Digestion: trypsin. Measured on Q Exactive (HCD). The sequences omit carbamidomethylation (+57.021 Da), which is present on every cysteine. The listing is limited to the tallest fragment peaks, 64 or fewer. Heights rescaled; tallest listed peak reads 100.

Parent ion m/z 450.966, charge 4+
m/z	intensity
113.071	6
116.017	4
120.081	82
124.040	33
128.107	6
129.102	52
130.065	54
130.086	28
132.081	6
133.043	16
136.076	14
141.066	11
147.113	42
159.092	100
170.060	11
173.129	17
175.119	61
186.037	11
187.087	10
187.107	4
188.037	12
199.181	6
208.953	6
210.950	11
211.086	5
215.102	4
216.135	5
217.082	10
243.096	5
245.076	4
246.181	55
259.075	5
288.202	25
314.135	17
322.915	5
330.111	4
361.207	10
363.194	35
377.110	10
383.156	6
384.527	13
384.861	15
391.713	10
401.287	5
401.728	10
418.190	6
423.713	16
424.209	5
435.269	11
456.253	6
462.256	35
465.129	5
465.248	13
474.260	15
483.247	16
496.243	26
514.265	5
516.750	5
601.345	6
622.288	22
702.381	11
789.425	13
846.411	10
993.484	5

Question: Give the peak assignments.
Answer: 147.113: y(1) +K | 246.181: y(2) +V | 361.207: y(3) +D | 462.256: y(4) +T | 622.288: y(5) +C | 846.411: b(7) | 423.713: b(7)++ | 993.484: b(8) +F | 129.102: y(1)-H2O | 130.086: y(1)-NH3 | 141.066: b(2)-CH4SO | 377.110: int. CTD | 514.265: int. DRLE | 120.081: imm(F) | 133.043: imm(C(cam)) | 159.092: imm(W)

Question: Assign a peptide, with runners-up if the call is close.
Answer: GM[Oxidation]KDRLEFWCTDVK - high, 99%

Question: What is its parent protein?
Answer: 26S proteasome non-ATPase regulatory subunit 13 (PSMD13, Q9UNM6), residues 348 to 361.